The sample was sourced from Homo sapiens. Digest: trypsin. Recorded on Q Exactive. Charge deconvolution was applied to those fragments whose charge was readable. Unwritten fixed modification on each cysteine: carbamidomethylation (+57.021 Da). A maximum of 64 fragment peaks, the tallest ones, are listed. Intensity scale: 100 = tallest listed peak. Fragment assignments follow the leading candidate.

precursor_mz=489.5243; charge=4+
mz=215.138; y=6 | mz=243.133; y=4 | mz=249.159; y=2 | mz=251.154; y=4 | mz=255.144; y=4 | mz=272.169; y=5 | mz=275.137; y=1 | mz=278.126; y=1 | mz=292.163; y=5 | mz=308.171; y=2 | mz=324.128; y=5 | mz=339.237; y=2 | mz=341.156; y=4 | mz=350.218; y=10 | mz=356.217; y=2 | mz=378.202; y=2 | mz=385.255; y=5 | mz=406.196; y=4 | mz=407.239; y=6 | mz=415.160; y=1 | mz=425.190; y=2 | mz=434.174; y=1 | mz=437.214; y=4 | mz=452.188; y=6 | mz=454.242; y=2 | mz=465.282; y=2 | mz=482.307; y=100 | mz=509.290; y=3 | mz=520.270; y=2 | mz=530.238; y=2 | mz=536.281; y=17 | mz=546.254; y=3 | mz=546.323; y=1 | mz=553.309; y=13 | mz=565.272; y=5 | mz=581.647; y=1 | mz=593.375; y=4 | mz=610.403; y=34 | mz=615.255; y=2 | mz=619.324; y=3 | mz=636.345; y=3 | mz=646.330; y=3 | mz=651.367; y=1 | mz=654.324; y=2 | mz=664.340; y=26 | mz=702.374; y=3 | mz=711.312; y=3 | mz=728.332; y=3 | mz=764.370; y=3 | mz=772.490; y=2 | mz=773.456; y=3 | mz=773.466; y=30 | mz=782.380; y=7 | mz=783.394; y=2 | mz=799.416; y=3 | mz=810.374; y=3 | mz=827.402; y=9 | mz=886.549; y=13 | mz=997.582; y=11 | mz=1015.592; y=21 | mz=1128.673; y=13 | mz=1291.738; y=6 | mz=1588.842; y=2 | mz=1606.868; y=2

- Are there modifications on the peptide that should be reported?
  No, there is none to report.

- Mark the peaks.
  482.307 -> y4, 610.403 -> y5, 773.466 -> y6, 664.340 -> b6, 1015.592 -> y8, 536.281 -> b5, 1128.673 -> y9, 886.549 -> y7, 997.582 -> y8-H2O, 350.218 -> b3, 827.402 -> b7, 215.138 -> LE-CO internal, 452.188 -> HGEQ internal, 1291.738 -> y10, 407.239 -> b4, 272.169 -> y2, 292.163 -> YK internal, 324.128 -> HGE internal, 385.255 -> y3, 437.214 -> LHGE internal, 243.133 -> LE internal, 255.144 -> y2-NH3, 406.196 -> YLE internal, 593.375 -> y5-NH3, 636.345 -> a6, 646.330 -> b6-H2O, 810.374 -> b7-NH3, 465.282 -> y4-NH3, 356.217 -> LEL internal, 339.237 -> KPL internal, 308.171 -> LHG internal, 1588.842 -> y13-NH3, 581.647 -> y14+++

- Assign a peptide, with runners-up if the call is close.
  VLHGEQYLELYKPLPR
How sure: confident

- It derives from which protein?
  Peroxisomal multifunctional enzyme type 2 (HSD17B4, P51659), residues 404 to 419.

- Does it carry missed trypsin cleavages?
  None.